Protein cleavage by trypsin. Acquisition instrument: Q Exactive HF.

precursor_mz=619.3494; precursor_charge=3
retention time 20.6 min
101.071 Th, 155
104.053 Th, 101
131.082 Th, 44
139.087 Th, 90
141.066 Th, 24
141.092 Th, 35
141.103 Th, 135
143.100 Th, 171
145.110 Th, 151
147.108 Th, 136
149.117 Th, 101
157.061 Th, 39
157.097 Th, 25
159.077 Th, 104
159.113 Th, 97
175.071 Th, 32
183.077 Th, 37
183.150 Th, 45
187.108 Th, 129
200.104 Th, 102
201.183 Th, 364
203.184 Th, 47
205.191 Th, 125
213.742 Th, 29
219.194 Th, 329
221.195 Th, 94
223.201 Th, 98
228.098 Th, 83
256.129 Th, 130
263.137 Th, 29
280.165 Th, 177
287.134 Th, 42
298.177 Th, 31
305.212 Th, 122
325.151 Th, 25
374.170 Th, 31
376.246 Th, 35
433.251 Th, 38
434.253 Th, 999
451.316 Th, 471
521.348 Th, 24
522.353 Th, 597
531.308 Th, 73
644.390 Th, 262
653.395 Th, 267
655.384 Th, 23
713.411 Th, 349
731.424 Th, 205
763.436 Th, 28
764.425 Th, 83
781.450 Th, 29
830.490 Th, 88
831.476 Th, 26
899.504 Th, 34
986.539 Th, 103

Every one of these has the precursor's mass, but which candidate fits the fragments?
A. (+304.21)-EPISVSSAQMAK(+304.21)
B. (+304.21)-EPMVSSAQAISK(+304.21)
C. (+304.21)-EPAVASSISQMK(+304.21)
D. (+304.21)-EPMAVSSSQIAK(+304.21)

Answer: A

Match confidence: 99%
Ion assignments: 451.316 (y1), 522.353 (y2), 653.395 (y3), 781.450 (y4), 434.253 (b1), 531.308 (b2), 644.390 (b3), 731.424 (b4), 830.490 (b5), 763.436 (y4-H2O), 764.425 (y4-NH3), 713.411 (b4-H2O), 899.504 (b6-H2O), 986.539 (b7-H2O), 131.082 (internal SA-CO), 141.066 (internal SA-H2O), 157.061 (internal SS-H2O), 159.077 (internal SA), 159.113 (internal SV-CO), 175.071 (internal SS), 187.108 (internal SV), 200.104 (internal AQ), 280.165 (internal PIS-H2O), 287.134 (internal SAQ), 298.177 (internal PIS), 101.071 (Q immonium), 104.053 (M immonium), 305.212 (intact tag)